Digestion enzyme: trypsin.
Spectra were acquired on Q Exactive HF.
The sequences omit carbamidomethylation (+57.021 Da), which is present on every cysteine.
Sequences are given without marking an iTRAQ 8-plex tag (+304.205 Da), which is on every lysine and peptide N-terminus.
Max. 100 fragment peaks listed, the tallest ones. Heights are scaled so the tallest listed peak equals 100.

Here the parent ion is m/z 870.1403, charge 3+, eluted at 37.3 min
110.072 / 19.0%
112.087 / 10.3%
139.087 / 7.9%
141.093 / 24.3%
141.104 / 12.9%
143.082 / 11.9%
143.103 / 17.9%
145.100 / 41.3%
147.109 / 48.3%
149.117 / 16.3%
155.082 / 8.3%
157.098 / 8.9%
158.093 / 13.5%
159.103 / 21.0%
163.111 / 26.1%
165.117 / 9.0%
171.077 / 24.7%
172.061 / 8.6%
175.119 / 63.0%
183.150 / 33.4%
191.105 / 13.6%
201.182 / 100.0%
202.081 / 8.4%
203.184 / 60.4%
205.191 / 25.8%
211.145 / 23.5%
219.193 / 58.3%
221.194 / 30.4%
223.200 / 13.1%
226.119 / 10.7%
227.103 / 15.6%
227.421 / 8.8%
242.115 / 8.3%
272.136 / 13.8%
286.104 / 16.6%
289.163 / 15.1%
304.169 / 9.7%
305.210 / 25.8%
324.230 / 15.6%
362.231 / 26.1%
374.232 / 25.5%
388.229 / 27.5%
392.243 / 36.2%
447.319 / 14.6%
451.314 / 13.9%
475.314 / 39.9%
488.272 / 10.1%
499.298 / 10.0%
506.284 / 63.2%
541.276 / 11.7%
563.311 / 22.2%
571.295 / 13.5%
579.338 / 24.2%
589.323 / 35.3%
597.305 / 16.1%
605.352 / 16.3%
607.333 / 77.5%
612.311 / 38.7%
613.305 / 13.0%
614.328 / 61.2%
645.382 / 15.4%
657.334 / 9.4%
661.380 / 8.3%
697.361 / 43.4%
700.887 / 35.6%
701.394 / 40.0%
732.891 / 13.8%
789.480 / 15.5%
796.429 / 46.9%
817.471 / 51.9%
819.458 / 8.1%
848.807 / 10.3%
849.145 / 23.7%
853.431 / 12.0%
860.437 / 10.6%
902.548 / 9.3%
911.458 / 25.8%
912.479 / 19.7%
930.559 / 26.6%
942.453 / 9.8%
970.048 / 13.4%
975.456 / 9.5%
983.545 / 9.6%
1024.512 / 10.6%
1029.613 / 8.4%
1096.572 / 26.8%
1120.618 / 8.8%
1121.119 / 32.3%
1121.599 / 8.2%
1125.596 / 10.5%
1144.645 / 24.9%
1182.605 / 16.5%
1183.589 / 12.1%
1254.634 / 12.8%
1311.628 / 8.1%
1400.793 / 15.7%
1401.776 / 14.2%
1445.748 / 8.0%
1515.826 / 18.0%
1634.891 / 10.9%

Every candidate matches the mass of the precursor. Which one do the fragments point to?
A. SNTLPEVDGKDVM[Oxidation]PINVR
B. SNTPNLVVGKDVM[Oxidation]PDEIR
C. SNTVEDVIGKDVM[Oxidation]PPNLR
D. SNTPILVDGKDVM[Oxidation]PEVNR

Pick D, SNTPILVDGKDVM[Oxidation]PEVNR. Matched b and y ions per candidate: 6 for A, 4 for B, 5 for C and 14 for D.

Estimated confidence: 99%
Fragment matches: b3 607.333 | b2 506.284 | y1 175.119 | y5 614.328 | b5 817.471 | y7-CH4SO 796.429 | y6-CH4SO 697.361 | b1 392.243 | b3-H2O 589.323 | y3 388.229 | b6 930.559 | y8-CH4SO 911.458 | cleaved tag 305.210 | b8 1144.645 | a3 579.338 | precursor-CH4SO(3+) isotope 849.145 | DGK internal 605.352 | y5-NH3 597.305 | PIL internal 324.230 | a5 789.480 | y2 289.163 | y10(2+) 732.891 | y2-NH3 272.136 | y1-NH3 158.093 | y7 860.437 | precursor-CH4SO(3+) 848.807 | imm. R-NH3 112.087 | b2-H2O 488.272 | y8 975.456 | b7 1029.613